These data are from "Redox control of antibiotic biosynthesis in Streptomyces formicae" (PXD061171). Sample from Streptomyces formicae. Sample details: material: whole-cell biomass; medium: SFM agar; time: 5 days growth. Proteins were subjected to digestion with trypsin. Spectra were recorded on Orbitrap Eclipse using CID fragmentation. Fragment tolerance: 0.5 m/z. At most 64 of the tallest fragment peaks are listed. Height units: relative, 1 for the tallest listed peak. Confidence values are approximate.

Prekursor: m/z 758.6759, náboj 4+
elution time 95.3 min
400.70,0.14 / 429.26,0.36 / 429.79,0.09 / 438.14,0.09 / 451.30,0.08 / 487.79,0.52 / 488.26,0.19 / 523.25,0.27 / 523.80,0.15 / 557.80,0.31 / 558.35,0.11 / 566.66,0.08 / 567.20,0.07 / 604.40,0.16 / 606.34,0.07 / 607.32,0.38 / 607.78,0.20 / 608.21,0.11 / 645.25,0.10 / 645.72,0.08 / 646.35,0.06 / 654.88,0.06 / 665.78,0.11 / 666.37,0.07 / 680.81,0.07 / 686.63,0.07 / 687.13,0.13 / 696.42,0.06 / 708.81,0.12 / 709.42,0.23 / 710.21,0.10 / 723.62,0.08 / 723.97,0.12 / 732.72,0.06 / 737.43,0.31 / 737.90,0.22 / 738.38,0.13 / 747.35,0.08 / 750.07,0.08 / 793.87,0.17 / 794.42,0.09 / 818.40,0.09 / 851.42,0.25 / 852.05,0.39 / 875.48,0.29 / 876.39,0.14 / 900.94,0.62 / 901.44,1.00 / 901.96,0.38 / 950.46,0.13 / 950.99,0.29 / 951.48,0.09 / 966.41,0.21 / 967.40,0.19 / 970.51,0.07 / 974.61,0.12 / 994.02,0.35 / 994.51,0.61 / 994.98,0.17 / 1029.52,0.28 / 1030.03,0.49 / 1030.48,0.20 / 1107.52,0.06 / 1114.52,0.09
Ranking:
  (tmtpro)-ALDLTGVASVVDIGGGQGHLVHTLLER, probability 90%
Elemental formula: C127[13C]7H224N36[15N]2O41 | Monoisotopic mass: 3030.6787 Da | Error: -1.4 ppm | Intensity explained: 33% | Protein's organism: Streptomyces formicae | Observed mass: 3030.674 Da | Peptide ends: one end was not made by the enzyme | Residues whose order the peaks leave open: A1-D3, L4-T5, G15-R27
Annotation:
604.40	b3
708.81	y13++
737.43	y14++
793.87	y15++
818.40	b5
851.42	y16++
875.48	b6
876.39	b6 13C
901.44	y17++
950.99	y18++
974.61	b7
994.51	y19++
1030.03	y20++
1107.52	y22++